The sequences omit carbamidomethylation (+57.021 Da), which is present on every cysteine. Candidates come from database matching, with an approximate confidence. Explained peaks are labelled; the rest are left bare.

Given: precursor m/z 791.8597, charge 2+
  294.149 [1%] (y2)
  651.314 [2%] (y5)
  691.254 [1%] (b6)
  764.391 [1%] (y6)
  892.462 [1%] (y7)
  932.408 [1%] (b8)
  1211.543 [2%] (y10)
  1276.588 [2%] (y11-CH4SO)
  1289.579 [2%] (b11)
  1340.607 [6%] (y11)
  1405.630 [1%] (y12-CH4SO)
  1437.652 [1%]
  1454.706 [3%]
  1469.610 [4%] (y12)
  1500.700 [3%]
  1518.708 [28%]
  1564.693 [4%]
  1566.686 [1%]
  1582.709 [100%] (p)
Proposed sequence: IEEGM(ox)DQINKDM(ox)K (0.90)
Mods: oxidation on M5 and oxidation on M12; Formula: C63H107N17O26S2; Monoisotopic mass: 1581.7015 Da; Mass error: +2.1 ppm; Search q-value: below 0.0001; Protein match: Synaptosomal-associated protein 25 (Snap25, P60879); Species: Mus musculus; Observed mass: 1581.705 Da; Residues the ladder does not order: G4-D6, N9-D11, M12-K13

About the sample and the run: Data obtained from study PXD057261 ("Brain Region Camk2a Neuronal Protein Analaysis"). The sample was obtained from Mus musculus. The sample: extract: BONCAT-labelled protein enrichment (DBCO beads). The enzyme used for digestion was trypsin. MS/MS acquired on timsTOF Pro.